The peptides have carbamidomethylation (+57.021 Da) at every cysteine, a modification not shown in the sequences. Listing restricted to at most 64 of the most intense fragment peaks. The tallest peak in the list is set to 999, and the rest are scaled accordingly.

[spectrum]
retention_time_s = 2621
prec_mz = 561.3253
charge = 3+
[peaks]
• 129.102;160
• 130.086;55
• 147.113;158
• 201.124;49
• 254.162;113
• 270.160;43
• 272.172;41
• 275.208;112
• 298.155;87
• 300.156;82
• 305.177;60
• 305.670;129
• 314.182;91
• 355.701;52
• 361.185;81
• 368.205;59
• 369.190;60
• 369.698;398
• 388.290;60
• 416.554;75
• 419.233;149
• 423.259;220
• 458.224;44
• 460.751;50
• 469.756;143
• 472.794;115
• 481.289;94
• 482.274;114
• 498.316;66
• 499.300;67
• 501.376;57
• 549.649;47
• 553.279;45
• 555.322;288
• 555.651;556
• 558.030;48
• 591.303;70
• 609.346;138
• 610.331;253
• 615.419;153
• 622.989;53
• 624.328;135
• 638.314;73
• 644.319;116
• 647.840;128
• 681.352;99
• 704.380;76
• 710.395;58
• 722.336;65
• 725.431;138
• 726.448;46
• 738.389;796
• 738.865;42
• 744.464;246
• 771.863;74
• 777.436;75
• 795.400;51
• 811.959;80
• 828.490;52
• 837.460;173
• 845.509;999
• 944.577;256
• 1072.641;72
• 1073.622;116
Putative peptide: RPNLQQ[+0.9840]VTENLIKK
Certainty: toss-up
Competing matches: RPN[+0.9840]LQQVTENLIKK (long shot); RPNLQ[+0.9840]QVTENLIKK (long shot)
The doubt is over which residue is modified.
Protein: BMP/retinoic acid-inducible neural-specific protein 2 (BRINP2, Q9C0B6) | Neutral mass: 1680.954 Da
Marked peaks (best match): y7 = 845.509, b6 = 738.389, precursor-NH3^3 = 555.651, b6^2 = 369.698, precursor-H2O^3 = 555.322, y8 = 944.577, y6 = 744.464, y7^2 = 423.259, b7 = 837.460, y1-H2O = 129.102, y1 = 147.113, y5 = 615.419, b7^2 = 419.233, b8^2 = 469.756, b5 = 609.346, b11^2 = 647.840, y9 = 1073.622, y8^2 = 472.794, b2 = 254.162, y2 = 275.208, int. PNLQQ[+0.9840]V = 681.352, b4 = 481.289, b6-NH3^2 = 361.185, b12^2 = 704.380, b10^2 = 591.303, b5^2 = 305.177, y3 = 388.290, b3 = 368.205, a6 = 710.395, y4 = 501.376, y1-NH3 = 130.086, y7-NH3 = 828.490, b8-H2O^2 = 460.751, int. VT = 201.124, y6-H2O = 726.448, int. QQ[+0.9840]VT = 458.224

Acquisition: Source species: Homo sapiens. For digestion, trypsin was used. Spectra were acquired by HCD fragmentation.